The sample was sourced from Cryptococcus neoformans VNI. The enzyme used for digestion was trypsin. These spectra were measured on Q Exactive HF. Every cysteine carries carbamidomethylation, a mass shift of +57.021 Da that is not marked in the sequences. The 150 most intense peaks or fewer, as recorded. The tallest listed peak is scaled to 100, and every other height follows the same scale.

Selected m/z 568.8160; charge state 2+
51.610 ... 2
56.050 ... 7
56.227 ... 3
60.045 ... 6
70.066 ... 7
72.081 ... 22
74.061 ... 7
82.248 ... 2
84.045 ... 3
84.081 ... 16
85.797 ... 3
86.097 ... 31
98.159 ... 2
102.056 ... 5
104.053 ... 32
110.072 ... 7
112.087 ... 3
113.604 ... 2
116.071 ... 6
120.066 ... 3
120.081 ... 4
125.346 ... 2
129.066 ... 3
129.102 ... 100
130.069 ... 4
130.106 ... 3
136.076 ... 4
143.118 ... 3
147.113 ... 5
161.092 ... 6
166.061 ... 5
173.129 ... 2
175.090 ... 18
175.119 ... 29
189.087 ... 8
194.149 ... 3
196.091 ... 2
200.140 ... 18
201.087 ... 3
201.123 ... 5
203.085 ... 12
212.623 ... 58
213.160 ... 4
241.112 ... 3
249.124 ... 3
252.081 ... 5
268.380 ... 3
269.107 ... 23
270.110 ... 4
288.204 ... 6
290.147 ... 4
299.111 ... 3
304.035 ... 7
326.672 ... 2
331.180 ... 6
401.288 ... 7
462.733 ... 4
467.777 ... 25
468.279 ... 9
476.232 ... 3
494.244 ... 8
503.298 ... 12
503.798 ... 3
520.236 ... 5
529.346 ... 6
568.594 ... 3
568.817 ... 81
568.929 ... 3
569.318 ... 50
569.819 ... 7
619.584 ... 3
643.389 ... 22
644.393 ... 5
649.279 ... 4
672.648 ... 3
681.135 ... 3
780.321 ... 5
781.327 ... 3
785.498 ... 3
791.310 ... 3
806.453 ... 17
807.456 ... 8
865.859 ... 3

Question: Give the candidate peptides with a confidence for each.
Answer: MAKYNQLLR
Confidence in the match: 99%

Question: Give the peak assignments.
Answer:
* 175.119 = y1
* 288.204 = y2
* 401.288 = y3
* 529.346 = y4
* 643.389 = y5
* 806.453 = y6
* 467.777 = y7(2+)
* 503.298 = y8(2+)
* 203.085 = b2
* 331.180 = b3
* 494.244 = b4
* 476.232 = b4-18
* 175.090 = a2
* 568.817 = precursor(2+)
* 84.045 = imm Q-17
* 84.081 = imm K-17
* 86.097 = imm L/I
* 104.053 = imm M
* 112.087 = imm R-17
* 136.076 = imm Y
* 468.279 = y7(2+) M+1
* 503.798 = y8(2+) M+1
* 569.318 = precursor(2+) M+1
* 569.819 = precursor(2+) M+2
* 644.393 = y5 M+1
* 807.456 = y6 M+1

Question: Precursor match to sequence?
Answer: Compared with the calculated m/z (568.8159), the error amounts to +0.2 ppm.

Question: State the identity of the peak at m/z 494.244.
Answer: m/z 494.244 is b4: the first 4 residues (MAKY), charge 1+.

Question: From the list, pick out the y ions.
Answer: y1, y2, y3, y4, y5, y6, y7 and y8.

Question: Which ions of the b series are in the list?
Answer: b2, b3 and b4.